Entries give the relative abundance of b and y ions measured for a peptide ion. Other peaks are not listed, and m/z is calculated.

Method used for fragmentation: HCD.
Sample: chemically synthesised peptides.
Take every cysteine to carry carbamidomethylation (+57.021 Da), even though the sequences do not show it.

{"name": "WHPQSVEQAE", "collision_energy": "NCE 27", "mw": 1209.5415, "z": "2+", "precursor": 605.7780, "mz": [148.060, 219.098, 324.146, 347.156, 368.182, 432.704, 476.199, 496.733, 532.251, 549.257, 575.267, 636.289, 662.299, 735.357, 864.400, 887.411, 992.458, 1063.496], "intensity": [71, 100, 32, 15, 5, 33, 7, 60, 37, 12, 1, 11, 2, 44, 59, 9, 82, 31], "annotation": ["y1", "y2", "b2", "y3", "b6²⁺", "b7²⁺", "y4", "b8²⁺", "b9²⁺", "b4", "y5", "b5", "y6", "b6", "b7", "y8", "b8", "b9"]}

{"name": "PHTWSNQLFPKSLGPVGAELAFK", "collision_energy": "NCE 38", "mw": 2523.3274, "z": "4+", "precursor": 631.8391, "mz": [147.113, 183.113, 235.119, 294.181, 336.167, 362.164, 365.218, 426.193, 466.266, 478.302, 522.246, 607.345, 609.278, 658.882, 678.382, 707.409, 712.359, 723.321, 735.404, 780.943, 797.412, 851.379, 931.525, 964.464, 988.546, 1111.532, 1188.662], "intensity": [39, 5, 71, 46, 14, 13, 36, 17, 6, 27, 8, 20, 10, 6, 15, 16, 5, 16, 100, 7, 14, 26, 5, 24, 15, 36, 13], "annotation": ["y1", "y3²⁺", "b2", "y2", "b3", "b6²⁺", "y3", "b7²⁺", "y9²⁺", "y4", "b4", "y5", "b5", "y13²⁺", "y6", "y14²⁺", "b12²⁺", "b6", "y7", "y15²⁺", "b14²⁺", "b7", "y9", "b8", "y10", "b9", "y12"]}

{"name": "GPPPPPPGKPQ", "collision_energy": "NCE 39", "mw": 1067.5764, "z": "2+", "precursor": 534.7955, "mz": [147.076, 155.081, 244.129, 252.134, 263.653, 312.179, 349.187, 360.706, 372.224, 409.232, 429.246, 446.240, 457.758, 506.285, 526.298, 543.293, 623.351, 720.404, 817.457, 914.509], "intensity": [5, 100, 22, 25, 2, 15, 14, 23, 2, 20, 2, 3, 9, 1, 18, 1, 72, 67, 43, 13], "annotation": ["y1", "b2", "y2", "b3", "y5²⁺", "y6²⁺", "b4", "y7²⁺", "y3", "y8²⁺", "y4", "b5", "y9²⁺", "y10²⁺", "y5", "b6", "y6", "y7", "y8", "y9"]}

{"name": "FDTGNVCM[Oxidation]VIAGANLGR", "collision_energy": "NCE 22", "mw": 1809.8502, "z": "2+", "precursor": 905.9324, "mz": [175.119, 232.140, 263.103, 345.224, 364.150, 421.172, 459.267, 530.305, 535.215, 587.326, 634.283, 638.829, 658.363, 695.850, 724.361, 771.447, 774.885, 794.314, 832.398, 870.516, 941.349, 1017.551, 1040.418, 1153.502, 1177.582, 1224.539, 1276.650, 1281.560, 1352.597, 1390.693, 1447.714, 1466.640, 1548.762, 1579.724, 1636.746], "intensity": [8, 26, 4, 11, 3, 3, 29, 12, 15, 69, 39, 2, 100, 7, 10, 55, 51, 9, 7, 21, 8, 21, 21, 29, 88, 22, 15, 3, 11, 5, 3, 4, 2, 7, 3], "annotation": ["y1", "y2", "b2", "y3", "b3", "b4", "y4", "y5", "b5", "y6", "b6", "y12²⁺", "y7", "y13²⁺", "y14²⁺", "y8", "y15²⁺", "b7", "y16²⁺", "y9", "b8", "y10", "b9", "b10", "y11", "b11", "y12", "b12", "b13", "y13", "y14", "b14", "y15", "b15", "b16"]}

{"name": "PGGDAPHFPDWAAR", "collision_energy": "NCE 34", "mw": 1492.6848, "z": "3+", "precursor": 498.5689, "mz": [155.081, 175.119, 212.103, 316.643, 327.130, 358.180, 390.177, 398.167, 495.220, 496.217, 500.243, 503.272, 548.770, 584.288, 618.299, 632.279, 670.313, 698.823, 715.352, 862.421, 999.480], "intensity": [16, 46, 5, 70, 9, 14, 7, 21, 22, 8, 10, 52, 20, 6, 15, 18, 6, 27, 100, 29, 7], "annotation": ["b2", "y1", "b3", "b7²⁺", "b4", "y6²⁺", "b8²⁺", "b5", "b6", "b10²⁺", "y8²⁺", "y4", "y9²⁺", "y10²⁺", "y5", "b7", "y12²⁺", "y13²⁺", "y6", "y7", "y8"]}

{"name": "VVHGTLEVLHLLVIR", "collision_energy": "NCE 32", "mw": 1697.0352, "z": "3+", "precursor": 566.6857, "mz": [175.119, 199.144, 288.203, 336.203, 368.703, 375.753, 387.271, 393.224, 418.237, 432.295, 481.829, 494.272, 500.355, 543.309, 546.350, 599.851, 602.892, 607.356, 613.440, 653.416, 656.393, 681.927, 705.927, 736.399, 799.991, 835.467, 863.583, 948.551, 962.651, 1091.693, 1204.778, 1305.825, 1362.847], "intensity": [21, 9, 8, 43, 2, 64, 19, 4, 2, 13, 11, 5, 81, 18, 8, 8, 12, 9, 99, 13, 4, 100, 1, 28, 3, 25, 30, 21, 14, 12, 4, 4, 3], "annotation": ["y1", "b2", "y2", "b3", "b7²⁺", "y6²⁺", "y3", "b4", "b8²⁺", "y7²⁺", "y8²⁺", "b5", "y4", "b10²⁺", "y9²⁺", "b11²⁺", "y10²⁺", "b6", "y5", "y11²⁺", "b12²⁺", "y12²⁺", "b13²⁺", "b7", "y14²⁺", "b8", "y7", "b9", "y8", "y9", "y10", "y11", "y12"]}

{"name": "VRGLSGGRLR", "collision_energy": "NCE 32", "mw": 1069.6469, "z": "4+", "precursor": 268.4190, "mz": [175.119, 251.166, 256.177, 279.677, 288.203, 313.198, 323.193, 324.533, 408.246, 426.282], "intensity": [74, 10, 38, 63, 54, 42, 100, 10, 7, 10], "annotation": ["y1", "y4²⁺", "b2", "y5²⁺", "y2", "b3", "y6²⁺", "y9³⁺", "y8²⁺", "b4"]}

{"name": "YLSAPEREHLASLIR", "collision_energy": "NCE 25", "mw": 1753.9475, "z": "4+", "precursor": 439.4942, "mz": [175.119, 277.155, 288.203, 336.724, 361.845, 364.187, 365.552, 399.540, 401.287, 405.253, 423.219, 440.918, 452.230, 464.597, 488.319, 493.607, 531.302, 542.265, 547.825, 559.356, 598.807, 612.346, 634.325, 660.873, 672.440, 696.391, 739.907, 809.499, 946.463], "intensity": [4, 11, 2, 2, 1, 1, 1, 1, 3, 1, 1, 79, 1, 15, 23, 100, 47, 6, 3, 29, 1, 4, 1, 93, 8, 15, 19, 1, 1], "annotation": ["y1", "b2", "y2", "y6²⁺", "b9³⁺", "b3", "y9³⁺", "b10³⁺", "y3", "y7²⁺", "b11³⁺", "y11³⁺", "b12³⁺", "y12³⁺", "y4", "y13³⁺", "y14³⁺", "b9²⁺", "y9²⁺", "y5", "b10²⁺", "y10²⁺", "b11²⁺", "y11²⁺", "y6", "y12²⁺", "y13²⁺", "y7", "b8"]}

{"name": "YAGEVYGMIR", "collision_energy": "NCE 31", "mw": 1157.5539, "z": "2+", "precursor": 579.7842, "mz": [175.119, 235.108, 288.203, 292.129, 320.168, 419.243, 421.172, 476.265, 520.240, 639.328, 738.397, 867.439, 924.461, 995.498], "intensity": [8, 29, 4, 11, 1, 1, 10, 23, 2, 60, 40, 11, 100, 34], "annotation": ["y1", "b2", "y2", "b3", "y5²⁺", "y3", "b4", "y4", "b5", "y5", "y6", "y7", "y8", "y9"]}

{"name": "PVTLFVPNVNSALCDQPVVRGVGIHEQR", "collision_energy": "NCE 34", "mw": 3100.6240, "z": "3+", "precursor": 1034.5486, "mz": [175.119, 197.128, 298.176, 303.178, 411.260, 432.220, 558.329, 569.279, 657.397, 673.886, 682.363, 737.916, 875.444, 895.474, 931.986, 967.505, 1011.021, 1068.042, 1117.577, 1174.598, 1223.124, 1272.659, 1346.193, 1474.824], "intensity": [18, 44, 77, 31, 50, 4, 43, 5, 10, 11, 2, 62, 4, 10, 3, 3, 4, 8, 5, 5, 100, 16, 9, 10], "annotation": ["y1", "b2", "b3", "y2", "b4", "y3", "b5", "y4", "b6", "y12²⁺", "y5", "y13²⁺", "y15²⁺", "y8", "y16²⁺", "y17²⁺", "y18²⁺", "y19²⁺", "y20²⁺", "y21²⁺", "y22²⁺", "y23²⁺", "y24²⁺", "y13"]}